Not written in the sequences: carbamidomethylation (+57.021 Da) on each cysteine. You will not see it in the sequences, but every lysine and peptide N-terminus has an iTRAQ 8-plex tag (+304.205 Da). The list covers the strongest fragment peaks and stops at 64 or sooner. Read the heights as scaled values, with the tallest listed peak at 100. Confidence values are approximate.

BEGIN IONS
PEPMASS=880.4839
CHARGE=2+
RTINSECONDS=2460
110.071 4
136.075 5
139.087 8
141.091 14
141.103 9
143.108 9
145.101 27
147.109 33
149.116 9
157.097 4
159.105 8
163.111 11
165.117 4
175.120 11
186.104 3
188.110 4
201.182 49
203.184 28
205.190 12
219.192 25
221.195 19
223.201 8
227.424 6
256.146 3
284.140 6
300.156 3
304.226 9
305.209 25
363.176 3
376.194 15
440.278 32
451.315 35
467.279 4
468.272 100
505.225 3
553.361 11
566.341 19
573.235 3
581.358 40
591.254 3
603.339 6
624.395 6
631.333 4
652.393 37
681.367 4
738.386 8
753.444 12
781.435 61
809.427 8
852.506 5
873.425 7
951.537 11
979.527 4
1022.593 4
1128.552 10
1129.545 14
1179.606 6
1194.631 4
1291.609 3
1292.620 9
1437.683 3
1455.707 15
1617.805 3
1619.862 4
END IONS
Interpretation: YLAEVAAGDDK
Reliability: 99%
Mods: only the fixed ones | Monoisotopic mass: 1758.9613 Da | Error: -4.6 ppm | Matched intensity: 49% | Bond coverage: 9 of 10 | Precursor neutral mass: 1758.953 Da
Identified fragments:
451.315 y1
566.341 y2
681.367 y3
738.386 y4
809.427 y5
979.527 y7
1179.606 y9
468.272 b1
581.358 b2
652.393 b3
781.435 b4
951.537 b6
1194.631 b9
440.278 a1
553.361 a2
624.395 a3
753.444 a4
136.075 immonium Y
305.209 whole tag

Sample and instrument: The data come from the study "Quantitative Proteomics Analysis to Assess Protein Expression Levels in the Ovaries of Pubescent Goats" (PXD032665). Sample source (organism): Capra hircus. The sample: strain: Anhui white goat; material: ovary; itraq mix: prepubertal and pubertal ovaries. Digested with trypsin. The instrument was Q Exactive HF.